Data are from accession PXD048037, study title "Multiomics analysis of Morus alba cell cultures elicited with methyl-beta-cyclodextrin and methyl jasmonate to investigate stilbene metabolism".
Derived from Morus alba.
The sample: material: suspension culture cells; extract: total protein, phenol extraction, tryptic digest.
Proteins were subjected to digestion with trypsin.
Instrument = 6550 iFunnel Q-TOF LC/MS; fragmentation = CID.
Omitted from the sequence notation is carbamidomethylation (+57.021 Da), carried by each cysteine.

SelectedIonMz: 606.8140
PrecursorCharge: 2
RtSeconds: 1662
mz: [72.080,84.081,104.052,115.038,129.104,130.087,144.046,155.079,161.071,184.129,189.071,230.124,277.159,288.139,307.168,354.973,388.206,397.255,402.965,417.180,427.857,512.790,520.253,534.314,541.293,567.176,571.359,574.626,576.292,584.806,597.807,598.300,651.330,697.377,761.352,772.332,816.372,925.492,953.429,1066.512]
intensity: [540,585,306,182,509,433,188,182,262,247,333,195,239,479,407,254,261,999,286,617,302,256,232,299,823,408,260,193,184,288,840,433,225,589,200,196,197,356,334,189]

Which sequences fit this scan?
MGVEVYHHLK
Chance of being right: 99%

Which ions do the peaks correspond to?
397.26 = y3, 534.31 = y4, 697.38 = y5, 925.49 = y7, 541.29 = y9++, 189.07 = b2, 288.14 = b3, 417.18 = b4, 816.37 = b7, 953.43 = b8, 1066.51 = b9, 129.10 = y1-H2O, 130.09 = y1-NH3, 161.07 = a2, 597.81 = prec-H2O++, 598.30 = prec-NH3++, 72.08 = immonium V, 84.08 = immonium K-NH3, 104.05 = immonium M